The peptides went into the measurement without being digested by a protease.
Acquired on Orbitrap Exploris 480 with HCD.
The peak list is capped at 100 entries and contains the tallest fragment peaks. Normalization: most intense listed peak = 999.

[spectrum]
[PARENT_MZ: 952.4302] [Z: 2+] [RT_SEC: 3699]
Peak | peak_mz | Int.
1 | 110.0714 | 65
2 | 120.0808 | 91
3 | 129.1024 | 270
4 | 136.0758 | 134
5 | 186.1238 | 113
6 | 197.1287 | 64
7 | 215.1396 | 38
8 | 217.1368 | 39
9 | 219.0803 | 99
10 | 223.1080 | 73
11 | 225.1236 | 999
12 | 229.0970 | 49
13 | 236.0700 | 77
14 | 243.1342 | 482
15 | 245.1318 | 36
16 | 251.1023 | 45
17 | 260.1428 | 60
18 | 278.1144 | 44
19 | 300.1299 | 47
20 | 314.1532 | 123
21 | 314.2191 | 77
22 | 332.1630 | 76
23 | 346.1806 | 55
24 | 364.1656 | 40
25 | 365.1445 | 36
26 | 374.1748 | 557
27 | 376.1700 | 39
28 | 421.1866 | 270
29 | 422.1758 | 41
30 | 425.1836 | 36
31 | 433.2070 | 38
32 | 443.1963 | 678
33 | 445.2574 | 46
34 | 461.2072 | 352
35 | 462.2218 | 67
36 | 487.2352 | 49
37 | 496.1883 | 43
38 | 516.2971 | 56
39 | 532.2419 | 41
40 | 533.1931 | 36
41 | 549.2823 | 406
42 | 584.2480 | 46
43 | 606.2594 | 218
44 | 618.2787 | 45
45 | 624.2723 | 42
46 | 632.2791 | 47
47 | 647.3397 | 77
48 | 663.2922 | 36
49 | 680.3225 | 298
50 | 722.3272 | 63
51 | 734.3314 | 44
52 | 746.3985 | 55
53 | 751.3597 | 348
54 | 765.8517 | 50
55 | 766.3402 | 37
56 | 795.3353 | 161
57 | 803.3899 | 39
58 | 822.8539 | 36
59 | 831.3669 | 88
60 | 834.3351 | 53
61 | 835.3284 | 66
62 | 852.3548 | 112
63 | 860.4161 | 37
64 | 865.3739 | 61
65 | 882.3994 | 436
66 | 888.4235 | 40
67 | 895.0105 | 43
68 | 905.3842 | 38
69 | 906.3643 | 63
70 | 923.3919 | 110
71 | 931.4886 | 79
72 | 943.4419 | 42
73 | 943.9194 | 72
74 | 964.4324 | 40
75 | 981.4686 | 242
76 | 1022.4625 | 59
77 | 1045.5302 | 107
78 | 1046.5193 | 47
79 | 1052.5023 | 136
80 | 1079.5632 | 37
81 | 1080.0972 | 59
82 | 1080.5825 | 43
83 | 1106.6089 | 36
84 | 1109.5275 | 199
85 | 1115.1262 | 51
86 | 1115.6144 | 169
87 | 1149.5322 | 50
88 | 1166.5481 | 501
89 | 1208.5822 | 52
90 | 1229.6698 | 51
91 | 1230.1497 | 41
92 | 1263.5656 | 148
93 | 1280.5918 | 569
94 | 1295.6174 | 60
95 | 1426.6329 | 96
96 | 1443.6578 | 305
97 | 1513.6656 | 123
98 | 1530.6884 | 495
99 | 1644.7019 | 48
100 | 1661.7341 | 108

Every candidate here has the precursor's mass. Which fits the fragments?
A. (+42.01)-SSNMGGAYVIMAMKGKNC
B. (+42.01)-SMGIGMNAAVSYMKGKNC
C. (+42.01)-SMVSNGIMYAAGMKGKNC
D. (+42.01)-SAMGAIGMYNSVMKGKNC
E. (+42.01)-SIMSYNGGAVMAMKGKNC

E.

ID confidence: 99%
Identified fragments:
236.07	y2
364.17	y3
421.19	y4
549.28	y5
680.32	y6
751.36	y7
882.40	y8
981.47	y9
1052.50	y10
1109.53	y11
1166.55	y12
1280.59	y13
1443.66	y14
722.33	y14++
1530.69	y15
765.85	y15++
1661.73	y16
831.37	y16++
243.13	b2
374.17	b3
461.21	b4
624.27	b5
795.34	b7
852.35	b8
923.39	b9
1022.46	b10
663.29	y6-NH3
734.33	y7-NH3
865.37	y8-NH3
1149.53	y12-NH3
1263.57	y13-NH3
1426.63	y14-NH3
1513.67	y15-NH3
1644.70	y16-NH3
822.85	y16-NH3++
225.12	b2-H2O
443.20	b4-H2O
606.26	b5-H2O
835.33	b8-NH3
905.38	b9-H2O
906.36	b9-NH3
215.14	a2
346.18	a3
943.92	precursor-NH3++
186.12	int(KG)
217.14	int(IM-CO)
219.08	int(MS)
223.11	int(SY-CO)
245.13	int(IM)
251.10	int(SY)
260.14	int(MK)
278.11	int(YN)
300.13	int(NGGA)
314.15	int(IMS-H2O)
314.22	int(KGK)
332.16	int(IMS)
365.14	int(SYN)
445.26	int(MKGK)
462.22	int(MAMK)
496.19	int(MSYN)
136.08	Imm-Y